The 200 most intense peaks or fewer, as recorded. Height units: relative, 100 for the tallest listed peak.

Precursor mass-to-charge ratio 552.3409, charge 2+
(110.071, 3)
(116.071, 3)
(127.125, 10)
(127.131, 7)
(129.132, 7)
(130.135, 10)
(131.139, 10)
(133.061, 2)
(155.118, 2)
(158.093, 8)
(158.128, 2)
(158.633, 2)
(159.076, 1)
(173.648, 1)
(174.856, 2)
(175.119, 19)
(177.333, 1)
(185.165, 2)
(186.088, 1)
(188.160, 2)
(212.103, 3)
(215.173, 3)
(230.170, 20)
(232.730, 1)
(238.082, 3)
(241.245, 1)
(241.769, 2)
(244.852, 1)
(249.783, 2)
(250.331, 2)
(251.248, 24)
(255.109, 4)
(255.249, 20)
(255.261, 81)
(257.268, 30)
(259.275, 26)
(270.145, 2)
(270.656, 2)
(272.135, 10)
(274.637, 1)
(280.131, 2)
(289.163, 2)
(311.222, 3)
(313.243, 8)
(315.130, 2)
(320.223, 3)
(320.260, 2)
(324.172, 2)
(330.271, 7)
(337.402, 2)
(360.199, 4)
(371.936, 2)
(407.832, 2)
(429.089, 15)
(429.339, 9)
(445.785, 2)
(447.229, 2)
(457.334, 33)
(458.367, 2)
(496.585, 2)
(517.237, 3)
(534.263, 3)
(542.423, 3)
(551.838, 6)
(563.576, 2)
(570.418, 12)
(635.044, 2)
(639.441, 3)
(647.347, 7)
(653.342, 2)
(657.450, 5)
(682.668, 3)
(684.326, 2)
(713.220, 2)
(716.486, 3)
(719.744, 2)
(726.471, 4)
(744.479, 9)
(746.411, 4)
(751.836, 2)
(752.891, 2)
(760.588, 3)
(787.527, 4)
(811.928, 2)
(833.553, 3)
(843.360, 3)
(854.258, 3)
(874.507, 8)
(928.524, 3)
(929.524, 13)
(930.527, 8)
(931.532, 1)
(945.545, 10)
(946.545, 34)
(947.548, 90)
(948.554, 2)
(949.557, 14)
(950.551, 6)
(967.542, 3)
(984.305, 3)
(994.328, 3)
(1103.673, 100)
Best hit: K[+229.1629]VISSANR - 0.90; or [+229.1629]-KVISSANR - 0.05
PTMs: a TMT 6/10/11-plex tag on K1; Calculated mass: 1102.6661 Da; Mass error: +1.0 ppm; Intensity explained: 38%; Source protein: Large ribosomal subunit protein uL2 (A0A3Q2GL56); Protein positions: 156-163; Protein's organism: Cyprinodon variegatus; Neutral mass: 1102.667 Da; Residues whose order the peaks leave open: none
Explained peaks (first sequence): reporter ion at 127.125; reporter ion at 127.131; reporter ion at 129.132; reporter ion at 130.135; reporter ion at 131.139; y1-NH3 at 158.093; y1 at 175.119; cleaved tag at 230.170; y2-NH3 at 272.135; y2 at 289.163; b4-H2O²⁺ at 320.223; a1 at 330.271; y3 at 360.199; a2 at 429.339; y4 at 447.229; b2 at 457.334; y5-NH3 at 517.237; y5 at 534.263; a3 at 542.423; b3 at 570.418; b4-H2O at 639.441; y6 at 647.347; b4 at 657.450; a5 at 716.486; b5-H2O at 726.471; b5 at 744.479; y7 at 746.411; p at 1103.673

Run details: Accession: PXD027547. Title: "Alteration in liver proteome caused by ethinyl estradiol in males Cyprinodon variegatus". Sample origin: Cyprinodon variegatus. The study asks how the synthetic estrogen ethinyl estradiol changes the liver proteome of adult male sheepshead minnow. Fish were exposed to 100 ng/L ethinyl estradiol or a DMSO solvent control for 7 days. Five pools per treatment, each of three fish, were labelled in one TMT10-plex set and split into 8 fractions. Experimental condition: run type: fraction series; material: liver; sex: male; TMT mix: 5 ethinyl estradiol 100 ng/L pools and 5 solvent control (DMSO) pools; time: 7 days exposure. Proteolysis was carried out with trypsin. MS/MS acquired on LTQ Orbitrap Elite.